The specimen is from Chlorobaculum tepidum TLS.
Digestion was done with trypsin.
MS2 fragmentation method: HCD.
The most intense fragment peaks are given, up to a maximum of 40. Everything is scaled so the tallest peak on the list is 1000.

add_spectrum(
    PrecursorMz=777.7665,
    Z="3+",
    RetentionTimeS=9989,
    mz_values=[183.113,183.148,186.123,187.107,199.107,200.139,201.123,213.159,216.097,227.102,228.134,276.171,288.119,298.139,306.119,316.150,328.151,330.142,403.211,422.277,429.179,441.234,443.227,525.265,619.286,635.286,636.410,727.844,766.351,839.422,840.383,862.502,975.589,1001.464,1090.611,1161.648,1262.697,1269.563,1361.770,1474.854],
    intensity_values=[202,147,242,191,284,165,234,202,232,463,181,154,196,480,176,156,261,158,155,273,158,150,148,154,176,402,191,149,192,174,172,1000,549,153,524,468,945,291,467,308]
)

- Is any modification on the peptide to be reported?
  No reportable modification.

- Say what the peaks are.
  183.113 int VT-H2O, 187.107 b2, 199.107 int PE-CO, 200.139 int NL-CO, 201.123 int VT, 213.159 int VI, 216.097 int SQ, 227.102 int PE, 228.134 int NL, 276.171 int FK, 288.119 int TAD, 298.139 b3-NH3, 316.150 int ESV, 328.151 int PET, 330.142 int SQN, 422.277 y3, 441.234 int LPET, 443.227 int SQNL, 525.265 b5-NH3, 636.410 y5, 839.422 b8-H2O, 862.502 y7, 975.589 y8, 1090.611 y9, 1161.648 y10, 1262.697 y11, 1361.770 y12, 1474.854 y13

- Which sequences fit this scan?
  VSQNLESVIVTADLPETIFKK
Probability correct: 99%

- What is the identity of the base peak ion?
  The peak at m/z 862.502 is the ion y7, which here means the last 7 residues (PETIFKK), charge 1+.

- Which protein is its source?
  DUF3352 domain-containing protein (CT1613, Q8KC16), residues 333 to 353.

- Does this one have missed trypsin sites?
  Yes; the enzyme missed 1, after K20.

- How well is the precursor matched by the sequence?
  We calculate m/z 777.7651, so the error is +1.9 ppm.